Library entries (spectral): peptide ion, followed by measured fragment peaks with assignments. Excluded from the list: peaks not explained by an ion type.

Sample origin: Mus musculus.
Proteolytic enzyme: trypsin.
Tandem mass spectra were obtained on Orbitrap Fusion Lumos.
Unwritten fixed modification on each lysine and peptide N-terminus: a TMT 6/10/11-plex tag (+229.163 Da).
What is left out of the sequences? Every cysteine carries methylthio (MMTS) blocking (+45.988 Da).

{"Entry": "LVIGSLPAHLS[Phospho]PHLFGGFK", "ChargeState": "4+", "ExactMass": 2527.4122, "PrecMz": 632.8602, "mz": [1131.650,980.634,897.539,858.944,816.447,812.544,809.956,794.534,784.548,784.455,774.900,767.458,761.931,761.429,725.911,699.460,698.929,681.449,671.465,657.382,650.403,637.387,612.428,600.840,580.365,572.965,566.329,559.349,555.406,544.633,523.344,517.802,516.935,442.322,376.275,343.254,315.259,306.156,251.150,235.118,230.170,207.123,120.080,110.071], "intensity": [170,155,316,100,56,475,417,142,100,845,48,91,130,98,134,999,94,359,163,146,279,841,423,55,227,76,145,86,192,119,126,58,49,431,369,146,46,82,71,170,297,47,177,380], "annotation": ["y8","b8","y6","y13²⁺","b13²⁺","b6","y13-H3PO4²⁺","b6-H2O","a6","y5","y11²⁺","b13-H3PO4²⁺","y12-H3PO4²⁺ isotope","y12-H3PO4²⁺","y11-H3PO4²⁺","b5","b12-H3PO4²⁺","b5-H2O","a5","y10-H3PO4²⁺","b11-H3PO4²⁺","y4","b4","y9-H3PO4²⁺","y3","y13³⁺","y8²⁺","b9²⁺","b3","b13³⁺","y2","y7²⁺","y11³⁺","b2","y1","b1","a1","internal PAH","internal HL","internal PH","cleaved tag","internal PH-CO","immonium F","immonium H"]}
Confidence: 99%

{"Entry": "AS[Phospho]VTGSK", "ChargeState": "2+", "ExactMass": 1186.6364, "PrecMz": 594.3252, "mz": [789.466,720.445,650.311,621.376,585.320,545.336,520.329,469.297,468.205,463.307,376.275,370.228,301.207,273.212,230.170], "intensity": [50,53,12,62,67,999,34,37,14,10,27,60,44,26,89], "annotation": ["y6-H3PO4","y5","b4-H2O","y4","parent-H2O²⁺","parent-H3PO4²⁺","y3","b3-H3PO4","b2","y2","y1","b2-H3PO4","b1","a1","cleaved tag"]}
Confidence: 99%